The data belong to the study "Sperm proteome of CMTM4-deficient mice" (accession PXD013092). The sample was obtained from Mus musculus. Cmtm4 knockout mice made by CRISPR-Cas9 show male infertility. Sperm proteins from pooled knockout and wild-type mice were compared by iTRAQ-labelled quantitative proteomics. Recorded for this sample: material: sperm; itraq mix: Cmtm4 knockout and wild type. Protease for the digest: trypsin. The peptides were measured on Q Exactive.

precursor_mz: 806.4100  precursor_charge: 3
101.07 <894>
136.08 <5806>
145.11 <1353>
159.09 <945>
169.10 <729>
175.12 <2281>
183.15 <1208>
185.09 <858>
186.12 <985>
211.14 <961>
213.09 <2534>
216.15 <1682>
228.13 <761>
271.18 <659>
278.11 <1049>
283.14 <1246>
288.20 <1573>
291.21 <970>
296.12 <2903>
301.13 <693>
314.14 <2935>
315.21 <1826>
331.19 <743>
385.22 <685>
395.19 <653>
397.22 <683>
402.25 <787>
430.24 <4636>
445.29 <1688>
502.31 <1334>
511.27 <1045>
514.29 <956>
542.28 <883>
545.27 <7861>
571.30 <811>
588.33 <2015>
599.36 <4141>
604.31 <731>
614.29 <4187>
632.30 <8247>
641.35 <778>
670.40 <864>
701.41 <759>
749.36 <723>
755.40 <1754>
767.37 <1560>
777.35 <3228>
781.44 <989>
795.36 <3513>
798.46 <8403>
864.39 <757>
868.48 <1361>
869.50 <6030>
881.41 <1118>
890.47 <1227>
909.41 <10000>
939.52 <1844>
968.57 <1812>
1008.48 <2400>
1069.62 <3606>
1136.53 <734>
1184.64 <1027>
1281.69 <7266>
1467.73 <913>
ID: (itraq4)-AVDDSYNVQPDTVAPIWNLR (almost certain, 99%)
Modified residues: an iTRAQ 4-plex tag on the N-terminus
Monoisotopic mass: 2416.2145 Da
Precursor mass error: -2.6 ppm
Backbone bonds with an ion: 19 of 19
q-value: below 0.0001
Precursor neutral mass: 2416.208 Da
Residues whose order the peaks leave open: none
Annotated peaks:
101.07 <894> (imm(Q))
136.08 <5806> (imm(Y))
145.11 <1353> (intact tag)
159.09 <945> (imm(W))
169.10 <729> (AP internal)
175.12 <2281> (y1)
183.15 <1208> (PI-CO internal)
185.09 <858> (PD-CO internal)
186.12 <985> (n/a)
211.14 <961> (PI internal)
213.09 <2534> (PD internal)
216.15 <1682> (b1)
228.13 <761> (VQ internal)
271.18 <659> (y2-NH3)
278.11 <1049> (YN internal)
283.14 <1246> (n/a)
288.20 <1573> (y2)
291.21 <970> (n/a)
296.12 <2903> (PDT-H2O internal)
301.13 <693> (WN internal)
314.14 <2935> (PDT internal)
315.21 <1826> (b2)
331.19 <743> (n/a)
385.22 <685> (y3-NH3)
395.19 <653> (n/a)
397.22 <683> (PIW internal)
402.25 <787> (y3)
430.24 <4636> (b3)
445.29 <1688> (n/a)
502.31 <1334> (n/a)
511.27 <1045> (PIWN internal)
514.29 <956> (n/a)
542.28 <883> (n/a)
545.27 <7861> (b4)
571.30 <811> (y4-NH3)
588.33 <2015> (y4)
599.36 <4141> (n/a)
604.31 <731> (a5)
614.29 <4187> (b5-H2O)
632.30 <8247> (b5)
641.35 <778> (y11 2+)
670.40 <864> (n/a)
701.41 <759> (y5)
749.36 <723> (n/a)
755.40 <1754> (n/a)
767.37 <1560> (a6)
777.35 <3228> (b6-H2O)
781.44 <989> (y6-NH3)
795.36 <3513> (b6)
798.46 <8403> (y6)
864.39 <757> (n/a)
868.48 <1361> (n/a)
869.50 <6030> (y7)
881.41 <1118> (a7)
890.47 <1227> (n/a)
909.41 <10000> (b7)
939.52 <1844> (n/a)
968.57 <1812> (y8)
1008.48 <2400> (b8)
1069.62 <3606> (y9)
1136.53 <734> (b9)
1184.64 <1027> (y10)
1281.69 <7266> (y11)
1467.73 <913> (n/a)